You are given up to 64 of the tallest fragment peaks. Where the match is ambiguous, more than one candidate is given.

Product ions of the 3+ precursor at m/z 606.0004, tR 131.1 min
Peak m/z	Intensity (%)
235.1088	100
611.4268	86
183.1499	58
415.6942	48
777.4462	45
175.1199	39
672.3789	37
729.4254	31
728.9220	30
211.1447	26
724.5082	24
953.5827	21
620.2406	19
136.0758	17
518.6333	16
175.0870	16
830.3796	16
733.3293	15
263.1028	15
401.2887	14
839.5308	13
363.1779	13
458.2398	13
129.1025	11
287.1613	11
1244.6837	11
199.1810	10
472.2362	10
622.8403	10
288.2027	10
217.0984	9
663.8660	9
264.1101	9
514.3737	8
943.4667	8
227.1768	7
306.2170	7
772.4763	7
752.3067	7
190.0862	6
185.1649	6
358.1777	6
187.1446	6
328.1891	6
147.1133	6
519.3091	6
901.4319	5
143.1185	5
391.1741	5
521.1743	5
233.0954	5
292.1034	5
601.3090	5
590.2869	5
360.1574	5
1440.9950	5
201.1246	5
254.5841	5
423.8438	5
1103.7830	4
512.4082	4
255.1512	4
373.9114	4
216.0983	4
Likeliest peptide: DFPLVD[-18.0106]GHNDLPLLLR 85%
PTMs: dehydration on D6 | Calculated monoisotopic mass: 1814.9679 Da | Mass error: +6.3 ppm | Explained intensity: 66% | Backbone bonds with an ion: 12 of 15 | Protein: Dipeptidase 3 (Dpep3, Q9DA79) | Position in protein: 87-102 | Taxon: Mus musculus
Fragment ions: 175.1199 = y1; 183.1499 = internal PL-CO; 199.1810 = internal LL-CO; 211.1447 = internal PL; 227.1768 = internal LL; 235.1088 = a2; 263.1028 = b2; 288.2027 = y2; 292.1034 = internal D[-18.0106]GH; 306.2170 = y5++; 360.1574 = b3; 391.1741 = internal VD[-18.0106]GH; 401.2887 = y3; 514.3737 = y4; 518.6333 = y14+++; 601.3090 = internal PLVD[-18.0106]GH; 611.4268 = y5; 622.8403 = y11++; 663.8660 = y12-NH3++; 672.3789 = y12++; 724.5082 = y6; 728.9220 = y13++; 729.4254 = y13++ 13C; 777.4462 = y14++; 839.5308 = y7; 953.5827 = y8; 1244.6837 = y11

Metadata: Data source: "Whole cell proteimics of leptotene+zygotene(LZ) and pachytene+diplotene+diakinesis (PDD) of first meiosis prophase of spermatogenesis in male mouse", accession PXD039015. Sampled organism(s): Mus musculus. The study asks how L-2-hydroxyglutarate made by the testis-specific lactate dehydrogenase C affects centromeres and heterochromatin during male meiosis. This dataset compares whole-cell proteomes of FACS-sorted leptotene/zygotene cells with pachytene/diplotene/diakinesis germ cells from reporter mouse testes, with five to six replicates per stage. Digestion of the proteins employed trypsin. Fragmentation was carried out by HCD, with Q Exactive Plus as the instrument.